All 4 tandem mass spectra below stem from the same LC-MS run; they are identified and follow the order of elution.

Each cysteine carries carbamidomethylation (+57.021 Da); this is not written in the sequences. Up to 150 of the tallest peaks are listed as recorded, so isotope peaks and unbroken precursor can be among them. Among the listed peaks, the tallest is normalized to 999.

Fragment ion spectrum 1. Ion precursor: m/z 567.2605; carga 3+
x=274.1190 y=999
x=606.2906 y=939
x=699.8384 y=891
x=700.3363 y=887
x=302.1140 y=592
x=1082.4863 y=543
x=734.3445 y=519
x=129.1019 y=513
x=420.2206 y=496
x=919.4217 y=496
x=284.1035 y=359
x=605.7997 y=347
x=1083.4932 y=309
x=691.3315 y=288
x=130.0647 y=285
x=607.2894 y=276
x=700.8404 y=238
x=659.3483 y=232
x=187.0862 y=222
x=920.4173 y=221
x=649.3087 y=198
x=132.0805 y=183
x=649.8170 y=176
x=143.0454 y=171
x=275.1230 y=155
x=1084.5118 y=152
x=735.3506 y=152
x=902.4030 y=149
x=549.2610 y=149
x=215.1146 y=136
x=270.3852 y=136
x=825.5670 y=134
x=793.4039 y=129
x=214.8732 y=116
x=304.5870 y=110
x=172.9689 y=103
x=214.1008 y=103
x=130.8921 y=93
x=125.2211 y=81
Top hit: DWTSKYGQGAGEGSTR, almost certain
Stretches of unproven order: D1-W2, G7-Q8, G9-A10, G13-R16
Annotated peaks:
m/z 274.1190: a2
m/z 275.1230: a2 13C
m/z 284.1035: b2-H2O
m/z 302.1140: b2
m/z 420.2206: y4
m/z 549.2610: y5
m/z 605.7997: y12²⁺
m/z 606.2906: y6
m/z 607.2894: y6 13C
m/z 649.3087: y13²⁺
m/z 691.3315: y14-NH3²⁺
m/z 699.8384: y14²⁺
m/z 700.3363: y14²⁺ 13C
m/z 700.8404: y14²⁺ 13C2
m/z 734.3445: y8
m/z 735.3506: y8 13C
m/z 902.4030: y10-NH3
m/z 919.4217: y10
m/z 920.4173: y10 13C
m/z 1082.4863: y11
m/z 1083.4932: y11 13C

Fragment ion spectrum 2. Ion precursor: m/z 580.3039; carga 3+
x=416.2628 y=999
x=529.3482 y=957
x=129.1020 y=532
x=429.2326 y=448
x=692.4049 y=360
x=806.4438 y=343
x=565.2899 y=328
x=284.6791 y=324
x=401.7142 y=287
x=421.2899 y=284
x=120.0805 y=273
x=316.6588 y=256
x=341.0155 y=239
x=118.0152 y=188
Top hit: KIKEGMDMNYIIQR, highly likely
Stretches of unproven order: K1-D7, I12-R14
Annotated peaks:
m/z 401.7142: b7²⁺
m/z 416.2628: y3
m/z 529.3482: y4
m/z 692.4049: y5
m/z 806.4438: y6

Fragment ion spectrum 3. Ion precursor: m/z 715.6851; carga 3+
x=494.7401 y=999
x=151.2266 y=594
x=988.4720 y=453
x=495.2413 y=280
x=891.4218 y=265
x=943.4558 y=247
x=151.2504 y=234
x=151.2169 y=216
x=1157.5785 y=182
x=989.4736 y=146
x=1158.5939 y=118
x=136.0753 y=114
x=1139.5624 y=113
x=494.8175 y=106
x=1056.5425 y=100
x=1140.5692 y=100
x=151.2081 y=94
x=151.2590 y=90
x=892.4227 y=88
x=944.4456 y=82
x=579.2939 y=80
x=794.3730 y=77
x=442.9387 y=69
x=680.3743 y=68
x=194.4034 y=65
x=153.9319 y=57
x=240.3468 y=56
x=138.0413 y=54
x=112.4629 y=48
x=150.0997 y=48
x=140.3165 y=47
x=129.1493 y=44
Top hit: ARSVDALDDLTPPSTAESGSR, highly likely
Stretches of unproven order: A1-D9, S14-R21
Annotated peaks:
m/z 494.7401: y10²⁺
m/z 495.2413: y10²⁺ 13C
m/z 579.2939: b11²⁺
m/z 794.3730: y8
m/z 891.4218: y9
m/z 892.4227: y9 13C
m/z 943.4558: b9
m/z 988.4720: y10
m/z 989.4736: y10 13C
m/z 1056.5425: b10
m/z 1139.5624: b11-H2O
m/z 1140.5692: b11-H2O 13C
m/z 1157.5785: b11

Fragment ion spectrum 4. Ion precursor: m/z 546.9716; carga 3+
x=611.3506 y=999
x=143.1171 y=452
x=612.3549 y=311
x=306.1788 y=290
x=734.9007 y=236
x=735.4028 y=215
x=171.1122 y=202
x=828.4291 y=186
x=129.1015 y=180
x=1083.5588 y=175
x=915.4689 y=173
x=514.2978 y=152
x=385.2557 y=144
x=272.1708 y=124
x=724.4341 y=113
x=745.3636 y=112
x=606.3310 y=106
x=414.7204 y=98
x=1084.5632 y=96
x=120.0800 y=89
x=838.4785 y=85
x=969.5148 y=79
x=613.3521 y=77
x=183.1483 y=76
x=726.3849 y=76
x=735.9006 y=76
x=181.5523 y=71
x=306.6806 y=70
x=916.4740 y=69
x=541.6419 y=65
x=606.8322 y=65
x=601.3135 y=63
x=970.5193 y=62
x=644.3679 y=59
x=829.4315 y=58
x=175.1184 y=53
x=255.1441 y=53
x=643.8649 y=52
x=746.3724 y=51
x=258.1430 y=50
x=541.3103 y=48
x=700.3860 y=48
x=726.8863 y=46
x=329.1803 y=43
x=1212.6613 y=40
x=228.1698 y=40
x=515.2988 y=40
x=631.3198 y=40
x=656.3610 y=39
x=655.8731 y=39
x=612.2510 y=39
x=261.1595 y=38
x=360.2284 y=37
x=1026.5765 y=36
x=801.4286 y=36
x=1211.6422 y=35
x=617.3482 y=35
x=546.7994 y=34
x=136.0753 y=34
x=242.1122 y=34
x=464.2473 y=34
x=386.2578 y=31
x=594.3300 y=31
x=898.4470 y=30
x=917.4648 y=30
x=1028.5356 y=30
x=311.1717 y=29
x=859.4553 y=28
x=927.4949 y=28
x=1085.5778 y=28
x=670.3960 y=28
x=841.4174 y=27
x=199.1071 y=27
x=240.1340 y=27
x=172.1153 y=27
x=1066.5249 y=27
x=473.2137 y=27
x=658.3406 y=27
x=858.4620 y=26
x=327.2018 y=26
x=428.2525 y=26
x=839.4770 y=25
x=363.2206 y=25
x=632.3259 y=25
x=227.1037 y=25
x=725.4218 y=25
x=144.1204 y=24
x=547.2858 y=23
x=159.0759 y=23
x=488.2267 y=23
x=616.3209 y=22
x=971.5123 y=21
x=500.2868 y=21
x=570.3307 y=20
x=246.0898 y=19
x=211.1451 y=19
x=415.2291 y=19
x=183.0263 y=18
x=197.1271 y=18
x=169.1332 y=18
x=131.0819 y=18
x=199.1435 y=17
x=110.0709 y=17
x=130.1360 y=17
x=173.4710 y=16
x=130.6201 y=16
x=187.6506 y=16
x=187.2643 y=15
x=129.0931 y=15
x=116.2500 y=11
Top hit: AVSAVKNMNLPEIPR, almost certain
Stretches of unproven order: A1-V2
Annotated peaks:
m/z 131.0819: internal SA-CO
m/z 143.1171: a2
m/z 144.1204: a2 13C
m/z 159.0759: internal SA
m/z 171.1122: b2
m/z 172.1153: b2 13C
m/z 175.1184: y1
m/z 183.1483: internal LP-CO
m/z 199.1071: internal PE-CO
m/z 211.1451: internal LP
m/z 227.1037: internal PE
m/z 228.1698: internal VK
m/z 240.1340: b3-H2O
m/z 246.0898: internal NM
m/z 255.1441: y2-NH3
m/z 258.1430: b3
m/z 272.1708: y2
m/z 306.1788: y5²⁺
m/z 306.6806: y5²⁺ 13C
m/z 311.1717: b4-H2O
m/z 329.1803: b4
m/z 385.2557: y3
m/z 386.2578: y3 13C
m/z 428.2525: b5
m/z 473.2137: internal NMNL
m/z 488.2267: internal KNMN
m/z 514.2978: y4
m/z 515.2988: y4 13C
m/z 594.3300: y5-NH3
m/z 606.3310: y10²⁺
m/z 606.8322: y10²⁺ 13C
m/z 611.3506: y5
m/z 612.3549: y5 13C
m/z 655.8731: y11²⁺
m/z 670.3960: b7
m/z 724.4341: y6
m/z 726.3849: y13-NH3²⁺
m/z 726.8863: y13-NH3²⁺ 13C
m/z 734.9007: y13²⁺
m/z 735.4028: y13²⁺ 13C
m/z 735.9006: y13²⁺ 13C2
m/z 801.4286: b8
m/z 838.4785: y7
m/z 839.4770: y7 13C
m/z 898.4470: b9-NH3
m/z 915.4689: b9
m/z 916.4740: b9 13C
m/z 969.5148: y8
m/z 970.5193: y8 13C
m/z 1066.5249: y9-NH3
m/z 1083.5588: y9
m/z 1084.5632: y9 13C
m/z 1211.6422: y10

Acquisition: Organism(s): Homo sapiens. Experimental condition: strain: HAP1; material: cells; genotype: ADO knockout, transfected with JUNB-FLAG plasmid; health: chronic myelogenous leukemia derived cell line; treatment: non-targeting control siRNA; dose: 25 nM siRNA; medium: IMDM; extract: JUNB-FLAG immunoprecipitation (Flag-Trap), Arg-C digest. Fragmentation by HCD; spectra measured on Orbitrap Eclipse.